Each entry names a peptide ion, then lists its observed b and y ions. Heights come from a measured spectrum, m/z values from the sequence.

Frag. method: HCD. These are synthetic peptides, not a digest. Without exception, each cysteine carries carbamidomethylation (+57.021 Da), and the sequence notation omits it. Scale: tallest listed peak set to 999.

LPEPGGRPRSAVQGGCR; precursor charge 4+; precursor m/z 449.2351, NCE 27
175.119 11 y1+
211.144 9 b2+
335.150 2 y2+
340.187 5 b3+
392.171 2 y3+
449.193 11 y4+
485.585 299 y14+++
528.599 156 y15+++
544.275 7 y10++
551.282 2 b6+
560.950 999 y16+++
577.251 2 y5+
609.341 3 b12++
701.881 2 b14++
727.873 23 y14++

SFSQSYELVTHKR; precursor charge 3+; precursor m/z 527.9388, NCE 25
175.119 37 y1+
220.640 3 y3++
235.108 162 b2+
271.164 4 y4++
303.214 7 y2+
320.698 6 y5++
322.140 19 b3+
377.240 7 y6++
440.273 13 y3+
441.761 10 y7++
450.198 3 b4+
523.293 30 y8++
541.320 35 y4+
566.809 157 y9++
630.838 85 y10++
640.389 20 y5+
674.354 999 y11++
747.889 19 y12++
753.473 14 y6+
882.516 15 y7+
1045.579 7 y8+
1132.611 13 y9+

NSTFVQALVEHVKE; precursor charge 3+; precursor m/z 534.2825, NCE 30
148.060 723 y1+
202.082 731 b2+
256.645 60 y4++
276.155 688 y2+
303.130 85 b3+
370.701 158 y6++
375.224 172 y3+
427.243 152 y7++
462.761 349 y8++
512.283 528 y4+
526.790 654 y9++
576.325 795 y10++
641.325 712 y5+
649.859 529 y11++
700.383 428 y12++
740.394 968 y6+
743.899 156 y13++
853.478 645 y7+
924.515 999 y8+
1052.573 523 y9+
1151.642 249 y10+

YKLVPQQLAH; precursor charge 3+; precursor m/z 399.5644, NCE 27
156.077 999 y1+
170.603 9 y3++
227.114 382 y2+
234.632 10 y4++
252.663 6 b4++
292.166 226 b2+
298.661 4 y5++
301.189 39 b5++
340.198 295 y3+
347.188 540 y6++
365.218 40 b6++
396.722 13 y7++
405.250 232 b3+
429.248 8 b7++
468.257 248 y4+
504.318 574 b4+
517.311 37 y9++
596.315 81 y5+
601.371 64 b5+
693.368 98 y6+
729.429 40 b6+
792.436 10 y7+
857.488 8 b7+

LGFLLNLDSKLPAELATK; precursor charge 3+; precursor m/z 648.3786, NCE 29
147.113 237 y1+
171.113 224 b2+
248.160 113 y2+
318.181 523 b3+
319.198 125 y3+
365.211 219 y7++
431.265 132 b4+
432.282 85 y4+
529.316 78 y10++
586.830 72 y11++
643.372 124 y12++
700.393 478 y13++
729.414 999 y7+
756.935 990 y14++
813.477 650 y15++
842.498 236 y8+
886.503 82 b8+
887.011 419 y16++
915.522 919 y17++
1057.625 124 y10+
1101.630 121 b10+
1172.652 90 y11+
1285.736 88 y12+

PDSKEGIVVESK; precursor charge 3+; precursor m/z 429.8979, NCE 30
147.113 504 y1+
213.087 217 b2+
234.145 999 y2+
281.166 111 y5++
300.119 69 b3+
307.643 108 b6++
363.187 314 y3+
364.185 220 b7++
413.719 82 b8++
428.214 137 b4+
462.256 737 y4+
463.253 216 b9++
494.787 128 y9++
538.303 316 y10++
561.324 702 y5+
595.817 627 y11++
731.430 249 y7+
826.430 215 b8+
860.472 237 y8+

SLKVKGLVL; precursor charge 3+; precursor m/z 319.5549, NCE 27
132.102 999 y1+
201.123 245 b2+
231.170 38 y2+
363.747 197 b7++
413.281 54 b8++
428.287 172 b4+
556.382 59 b5+
613.403 128 b6+
726.487 202 b7+

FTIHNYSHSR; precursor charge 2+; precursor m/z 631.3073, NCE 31
175.119 281 y1+
249.123 112 b2+
262.151 139 y2+
450.707 999 y7++
486.242 198 y4+
499.266 114 b4+
507.249 292 y8++
544.251 85 b9++
557.773 196 y9++
649.305 267 y5+
763.348 786 y6+
900.407 463 y7+
1013.491 171 y8+

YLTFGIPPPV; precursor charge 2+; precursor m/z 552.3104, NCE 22
215.139 198 y2+
277.155 69 b2+
312.192 83 y3+
409.245 999 y4+
695.376 149 b6+
792.429 71 b7+